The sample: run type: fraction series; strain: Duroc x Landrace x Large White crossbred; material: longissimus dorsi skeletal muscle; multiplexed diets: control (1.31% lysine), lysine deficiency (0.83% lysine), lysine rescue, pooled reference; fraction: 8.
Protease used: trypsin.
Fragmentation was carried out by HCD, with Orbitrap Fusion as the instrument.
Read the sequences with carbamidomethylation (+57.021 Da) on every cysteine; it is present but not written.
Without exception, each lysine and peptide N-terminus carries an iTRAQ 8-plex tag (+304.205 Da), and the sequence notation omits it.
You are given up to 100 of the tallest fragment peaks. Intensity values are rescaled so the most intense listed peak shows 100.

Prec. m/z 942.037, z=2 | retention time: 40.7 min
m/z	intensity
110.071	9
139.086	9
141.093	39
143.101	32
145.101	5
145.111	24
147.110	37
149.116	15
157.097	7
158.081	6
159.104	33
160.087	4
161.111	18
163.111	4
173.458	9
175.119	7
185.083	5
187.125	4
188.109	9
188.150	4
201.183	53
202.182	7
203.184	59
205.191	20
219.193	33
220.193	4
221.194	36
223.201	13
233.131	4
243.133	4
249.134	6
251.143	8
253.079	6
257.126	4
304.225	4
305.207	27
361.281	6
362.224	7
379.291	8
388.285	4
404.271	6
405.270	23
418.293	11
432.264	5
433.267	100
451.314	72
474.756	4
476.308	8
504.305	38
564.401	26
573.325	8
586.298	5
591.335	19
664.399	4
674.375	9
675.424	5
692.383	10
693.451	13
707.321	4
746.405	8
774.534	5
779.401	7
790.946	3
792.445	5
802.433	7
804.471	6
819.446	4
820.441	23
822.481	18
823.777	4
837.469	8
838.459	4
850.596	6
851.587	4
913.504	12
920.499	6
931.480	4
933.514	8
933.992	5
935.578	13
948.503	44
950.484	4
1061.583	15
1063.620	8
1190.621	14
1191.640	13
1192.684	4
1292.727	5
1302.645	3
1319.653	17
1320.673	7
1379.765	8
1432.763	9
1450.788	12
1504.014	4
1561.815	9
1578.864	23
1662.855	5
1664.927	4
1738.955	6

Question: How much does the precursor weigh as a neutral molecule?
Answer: Computed: 1882.059 Da. Method: (m/z − 1.00728) × 2.

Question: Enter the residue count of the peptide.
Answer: Length: 11 residues.

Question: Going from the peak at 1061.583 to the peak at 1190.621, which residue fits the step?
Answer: gap=129.038; residue=glutamate (E); residue mass=129.043

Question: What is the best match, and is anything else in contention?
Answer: {"QASTQQIEELK": "near certain, 99%"}

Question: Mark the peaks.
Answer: 433.27 = b1 | 451.31 = y1 | 948.50 = b6 | 504.31 = b2 | 564.40 = y2 | 820.44 = b5 | 405.27 = a1 | 591.34 = b3 | 822.48 = y4 | 1319.65 = b9 | 1061.58 = b7 | 1190.62 = b8 | 935.58 = y5 | 693.45 = y3 | 1450.79 = y10 | 692.38 = b4 | 1432.76 = b10 | 674.38 = b4-H2O | 1063.62 = y6 | 476.31 = a2 | 573.33 = b3-H2O | 1379.77 = y9 | 933.51 = parent-NH3^2 | 802.43 = b5-H2O | 804.47 = y4-H2O | 920.50 = a6 | 1292.73 = y8 | 675.42 = y3-H2O | 792.45 = a5 | 931.48 = b6-NH3 | 243.13 = int IE | 1302.65 = b9-NH3